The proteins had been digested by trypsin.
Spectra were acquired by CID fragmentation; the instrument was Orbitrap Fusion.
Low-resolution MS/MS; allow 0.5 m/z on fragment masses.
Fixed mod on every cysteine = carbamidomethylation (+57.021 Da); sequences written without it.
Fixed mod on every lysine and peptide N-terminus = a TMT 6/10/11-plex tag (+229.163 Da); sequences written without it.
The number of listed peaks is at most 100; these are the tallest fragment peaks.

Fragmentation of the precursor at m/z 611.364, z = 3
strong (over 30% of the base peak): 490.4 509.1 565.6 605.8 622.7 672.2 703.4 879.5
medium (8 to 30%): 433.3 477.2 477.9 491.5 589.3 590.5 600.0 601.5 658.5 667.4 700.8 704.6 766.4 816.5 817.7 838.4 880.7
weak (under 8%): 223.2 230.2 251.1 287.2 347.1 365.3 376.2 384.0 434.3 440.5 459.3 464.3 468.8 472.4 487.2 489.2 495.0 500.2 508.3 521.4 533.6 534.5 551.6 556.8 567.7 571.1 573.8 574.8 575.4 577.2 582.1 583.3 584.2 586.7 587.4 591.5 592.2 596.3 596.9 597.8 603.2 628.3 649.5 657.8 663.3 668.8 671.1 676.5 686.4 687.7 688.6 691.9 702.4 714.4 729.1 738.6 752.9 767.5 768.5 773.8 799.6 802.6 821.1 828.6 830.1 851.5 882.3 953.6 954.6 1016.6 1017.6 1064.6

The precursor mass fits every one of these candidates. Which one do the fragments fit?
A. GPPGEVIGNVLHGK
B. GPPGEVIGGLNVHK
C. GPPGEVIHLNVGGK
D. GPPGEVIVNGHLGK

The answer is C, GPPGEVIHLNVGGK.

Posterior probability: 99%
Annotation: y1 376.2; y2 433.3; y2 M+1 434.3; b7++ 440.5; y7++ 477.2; y3 490.4; y3 M+1 491.5; b8++ 509.1; b9++ 565.6; y9++ 583.3; y4 589.3; y4 M+1 590.5; b10++ 622.7; b5 667.4; b11++ 672.2; y5-NH3 686.4; b12++ 700.8; y5 703.4; y5 M+1 704.6; b13++ 729.1; b6 766.4; b6 M+1 767.5; y6 816.5; y6 M+1 817.7; b7 879.5; b7 M+1 880.7; y7 953.6; y7 M+1 954.6; b8 1016.6; b8 M+1 1017.6